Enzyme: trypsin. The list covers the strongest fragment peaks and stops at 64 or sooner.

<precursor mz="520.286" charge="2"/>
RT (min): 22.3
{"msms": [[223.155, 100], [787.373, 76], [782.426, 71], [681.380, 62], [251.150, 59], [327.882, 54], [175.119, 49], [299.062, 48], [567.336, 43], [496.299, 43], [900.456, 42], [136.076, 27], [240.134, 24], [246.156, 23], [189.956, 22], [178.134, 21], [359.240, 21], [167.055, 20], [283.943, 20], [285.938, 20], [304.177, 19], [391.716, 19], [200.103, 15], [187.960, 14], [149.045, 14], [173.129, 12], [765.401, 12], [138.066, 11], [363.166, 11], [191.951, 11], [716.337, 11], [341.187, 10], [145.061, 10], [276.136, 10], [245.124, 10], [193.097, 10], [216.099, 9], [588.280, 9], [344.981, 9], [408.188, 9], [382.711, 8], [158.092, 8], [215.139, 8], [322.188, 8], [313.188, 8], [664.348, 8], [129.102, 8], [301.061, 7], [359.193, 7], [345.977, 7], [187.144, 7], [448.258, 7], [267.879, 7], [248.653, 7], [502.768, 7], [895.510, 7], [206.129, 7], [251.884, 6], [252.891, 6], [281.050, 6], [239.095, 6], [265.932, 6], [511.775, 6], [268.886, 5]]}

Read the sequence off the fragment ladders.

The uncharged mass of the precursor at m/z 520.286 (2+) is 1038.557 Da.

The y ladder begins at 19.018 (water plus a proton) and is read from the C-terminus:
y1 175.119: +156.101 = R
y2 246.156: +71.037 = A
y3 359.240: +113.084 = L/I
y4 496.299: +137.059 = H
y5 567.336: +71.037 = A
y6 681.380: +114.044 = N
y7 782.426: +101.046 = T
y8 895.510: +113.084 = L/I
From the last y ion to the intact peptide (MH+): 144.05 = perhaps G + S (order unknown)

Reading from the N-terminal end, the b series starts at a proton (1.007):
b2 145.061: +144.054 = perhaps G + S (order unknown)
b4 359.193: +214.132 = perhaps L/I + T (order unknown)

Together the steps give (144.054 Da)LTNAHLAR, with each open stretch written as its mass. L = Leu or Ile.

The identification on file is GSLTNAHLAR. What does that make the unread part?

GS weighs 144.053, for the gap of 144.054.
The whole peptide comes to 1038.557 Da, against 1038.557 measured.

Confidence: secure, 99%
Ion assignments: 145.061 is b2 | 158.092 is y1-NH3 | 175.119 is y1 | 240.134 is b3-H2O | 246.156 is y2 | 359.193 is b4 | 359.240 is y3 | 382.711 is y7-H2O++ | 391.716 is y7++ | 448.258 is y8++ | 496.299 is y4 | 511.775 is precursor-NH3++ | 567.336 is y5 | 664.348 is y6-NH3 | 681.380 is y6 | 765.401 is y7-NH3 | 782.426 is y7 | 895.510 is y8
Another precursor seems to contribute: HLAQYYSR/2 at m/z 519.26, with 251.150 is b2 | 322.188 is b3 | 588.280 is y4 | 716.337 is y5 | 787.373 is y6 | 900.456 is y7